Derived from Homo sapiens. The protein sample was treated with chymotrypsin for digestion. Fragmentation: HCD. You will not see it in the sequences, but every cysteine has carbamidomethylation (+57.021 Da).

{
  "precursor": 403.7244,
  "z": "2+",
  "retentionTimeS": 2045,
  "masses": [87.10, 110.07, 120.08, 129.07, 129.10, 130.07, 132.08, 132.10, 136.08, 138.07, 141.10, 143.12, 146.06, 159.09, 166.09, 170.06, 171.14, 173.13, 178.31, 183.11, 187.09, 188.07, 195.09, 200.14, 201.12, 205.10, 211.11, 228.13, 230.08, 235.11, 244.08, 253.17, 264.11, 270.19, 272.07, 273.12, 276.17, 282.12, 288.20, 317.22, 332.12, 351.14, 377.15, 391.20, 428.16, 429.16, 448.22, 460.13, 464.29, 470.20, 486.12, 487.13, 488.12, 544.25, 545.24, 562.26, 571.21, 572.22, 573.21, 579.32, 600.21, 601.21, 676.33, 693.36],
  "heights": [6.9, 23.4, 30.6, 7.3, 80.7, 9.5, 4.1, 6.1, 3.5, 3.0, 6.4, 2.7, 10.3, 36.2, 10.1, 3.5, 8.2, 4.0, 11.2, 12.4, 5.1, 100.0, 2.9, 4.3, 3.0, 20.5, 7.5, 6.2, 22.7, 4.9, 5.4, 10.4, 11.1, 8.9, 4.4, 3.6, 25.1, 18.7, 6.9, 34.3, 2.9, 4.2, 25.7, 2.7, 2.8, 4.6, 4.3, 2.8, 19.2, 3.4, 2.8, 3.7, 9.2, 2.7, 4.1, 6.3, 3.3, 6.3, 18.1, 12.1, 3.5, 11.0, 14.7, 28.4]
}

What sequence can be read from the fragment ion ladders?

From precursor m/z 403.7244 and charge 2+, the neutral mass comes to 805.434 Da.

Stepping through the y ions from the C-terminus, beginning from water plus a proton (19.018):
y1 132.10: +113.08 = L/I
y3 317.22: +185.12 = possibly G + K
y4 464.29: +147.07 = F
y5 579.32: +115.03 = D
y6 693.36: +114.04 = N
Remainder from the last y ion to MH+: 113.08 = L/I

These steps get as far as LNDF<gap 185.12>L, leaving the gaps open. Each L may be isoleucine.

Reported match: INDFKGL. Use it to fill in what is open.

185.12 Da is KG, whose residues add up to 185.116.
The peptide's calculated mass is 805.433 Da.

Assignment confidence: firm
Peak labels: 120.08 Imm-F, 132.10 y1, 200.14 a2, 211.11 b2-NH3, 228.13 b2, 317.22 y3, 377.15 internal-NDF, 391.20 internal-DFK, 448.22 internal-DFKG, 464.29 y4, 579.32 y5, 676.33 y6-NH3, 693.36 y6